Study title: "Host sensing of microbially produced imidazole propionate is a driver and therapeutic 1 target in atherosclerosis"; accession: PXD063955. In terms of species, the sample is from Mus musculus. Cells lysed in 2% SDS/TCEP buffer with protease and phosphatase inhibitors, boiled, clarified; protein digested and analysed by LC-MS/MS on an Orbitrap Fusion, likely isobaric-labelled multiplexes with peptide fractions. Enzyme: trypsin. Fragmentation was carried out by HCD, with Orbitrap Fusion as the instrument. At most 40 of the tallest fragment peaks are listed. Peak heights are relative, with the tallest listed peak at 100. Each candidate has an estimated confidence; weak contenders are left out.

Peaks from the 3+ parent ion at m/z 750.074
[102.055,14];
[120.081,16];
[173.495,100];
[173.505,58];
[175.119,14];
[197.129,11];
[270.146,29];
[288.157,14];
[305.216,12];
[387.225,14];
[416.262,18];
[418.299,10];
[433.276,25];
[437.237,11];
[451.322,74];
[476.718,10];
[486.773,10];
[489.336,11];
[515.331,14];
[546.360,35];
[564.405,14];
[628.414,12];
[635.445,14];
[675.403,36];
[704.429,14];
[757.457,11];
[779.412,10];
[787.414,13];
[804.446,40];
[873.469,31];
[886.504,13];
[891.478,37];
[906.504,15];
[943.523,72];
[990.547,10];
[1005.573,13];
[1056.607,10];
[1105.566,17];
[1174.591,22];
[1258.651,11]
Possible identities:
* [TMTpro]-QLEESVDSLGEELVQLR (prob. 0.99)
Molecular formula: C90[13C]7H163N23[15N]2O35
Calculated monoisotopic mass: 2247.1919 Da
Share of listed intensity explained: 50%
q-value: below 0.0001
Protein match: Kinesin-1 heavy chain (Kif5b, Q61768)
Species: Mus musculus
Assignments: {"imm. E": 102.06, "y1": 175.12, "cleaved tag": 305.22, "y3": 416.26, "b1": 433.28, "y4": 515.33, "b2": 546.36, "y5": 628.41, "b3": 675.40, "y6": 757.46, "y14(2+)": 787.41, "b4": 804.45, "b5-H2O": 873.47, "y7": 886.50, "b5": 891.48, "y8": 943.52, "b6": 990.55, "y9": 1056.61, "b7": 1105.57, "b8-H2O": 1174.59}